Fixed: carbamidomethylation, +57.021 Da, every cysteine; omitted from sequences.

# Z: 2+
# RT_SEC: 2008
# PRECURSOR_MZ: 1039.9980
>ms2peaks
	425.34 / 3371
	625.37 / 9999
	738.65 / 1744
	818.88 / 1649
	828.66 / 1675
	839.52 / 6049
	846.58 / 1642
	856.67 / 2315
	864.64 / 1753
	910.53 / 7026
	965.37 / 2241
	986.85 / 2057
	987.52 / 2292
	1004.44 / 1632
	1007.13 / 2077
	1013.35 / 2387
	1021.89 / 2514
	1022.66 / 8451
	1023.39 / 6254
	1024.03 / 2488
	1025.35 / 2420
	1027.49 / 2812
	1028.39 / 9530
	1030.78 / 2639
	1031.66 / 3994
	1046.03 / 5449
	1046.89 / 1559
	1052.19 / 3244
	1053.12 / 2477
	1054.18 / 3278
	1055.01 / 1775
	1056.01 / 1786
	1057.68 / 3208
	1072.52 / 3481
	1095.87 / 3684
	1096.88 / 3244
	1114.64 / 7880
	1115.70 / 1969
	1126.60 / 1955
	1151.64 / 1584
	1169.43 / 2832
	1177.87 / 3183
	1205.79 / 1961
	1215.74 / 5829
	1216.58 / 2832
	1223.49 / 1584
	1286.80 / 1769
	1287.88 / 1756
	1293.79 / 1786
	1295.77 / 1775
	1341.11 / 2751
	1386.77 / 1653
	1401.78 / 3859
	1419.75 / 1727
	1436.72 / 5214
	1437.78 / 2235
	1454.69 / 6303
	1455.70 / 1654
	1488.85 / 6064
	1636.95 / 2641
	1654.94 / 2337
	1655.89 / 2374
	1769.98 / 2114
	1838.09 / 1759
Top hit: IQDSFSDATGFATITVDYK
Assignment confidence: very high, 99%
Alternative assignments: none close
PTMs: none
Molecular formula: C93H139N21O33
Calculated mass: 2077.9844 Da
Error: -1.4 ppm
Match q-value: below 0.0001
Neutral mass: 2077.981 Da
Labelled peaks:
425.34  y3
625.37  y5
738.65  y6
839.52  y7
846.58  b8-H2O
864.64  b8
910.53  y8
965.37  b9
1004.44  b10-H2O
1022.66  b10
1057.68  y9
1114.64  y10
1115.70  y10 13C
1151.64  b11-H2O
1215.74  y11
1216.58  y11 13C
1286.80  y12
1287.88  y12 13C
1401.78  y13
1436.72  b14-H2O
1437.78  b14-H2O 13C
1454.69  b14
1455.70  b14 13C
1488.85  y14
1636.95  b16-H2O
1654.94  b16
1655.89  b16 13C
1769.98  b17

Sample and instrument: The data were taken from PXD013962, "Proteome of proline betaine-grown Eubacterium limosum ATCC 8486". Source organism: Eubacterium limosum. The sample: strain: ATCC 8486; material: cells; medium: defined medium with 50 mM proline betaine; treatment: growth substrate proline betaine. The protease used was trypsin. Data acquired on Orbitrap Fusion. Fragment m/z values are accurate only to about 0.5.